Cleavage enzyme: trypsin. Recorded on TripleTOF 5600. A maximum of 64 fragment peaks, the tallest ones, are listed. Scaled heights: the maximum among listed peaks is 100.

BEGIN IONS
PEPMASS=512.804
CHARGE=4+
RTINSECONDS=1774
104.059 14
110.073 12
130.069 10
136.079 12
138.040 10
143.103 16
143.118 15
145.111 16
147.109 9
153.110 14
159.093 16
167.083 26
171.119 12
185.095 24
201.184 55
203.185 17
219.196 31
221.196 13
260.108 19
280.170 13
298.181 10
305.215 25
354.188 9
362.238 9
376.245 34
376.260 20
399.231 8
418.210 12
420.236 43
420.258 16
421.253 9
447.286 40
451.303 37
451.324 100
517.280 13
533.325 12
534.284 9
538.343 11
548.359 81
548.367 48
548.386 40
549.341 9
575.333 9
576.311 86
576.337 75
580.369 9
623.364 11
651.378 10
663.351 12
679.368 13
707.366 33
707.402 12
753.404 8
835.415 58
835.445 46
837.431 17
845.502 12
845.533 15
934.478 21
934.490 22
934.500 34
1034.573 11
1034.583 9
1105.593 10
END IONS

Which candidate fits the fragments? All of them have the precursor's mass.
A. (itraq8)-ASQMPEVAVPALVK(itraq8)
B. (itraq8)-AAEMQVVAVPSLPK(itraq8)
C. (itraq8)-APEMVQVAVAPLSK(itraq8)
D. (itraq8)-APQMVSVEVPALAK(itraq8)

(itraq8)-AAEMQVVAVPSLPK(itraq8), choice B.

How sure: near certain
Labelled peaks: b1 (376.245); b2 (447.286); y1 (451.324); y2 (548.367); y8-NH3++ (549.341); b3 (576.337); a4 (679.368); b4 (707.366); b5 (835.415); y5 (845.533); b6 (934.500)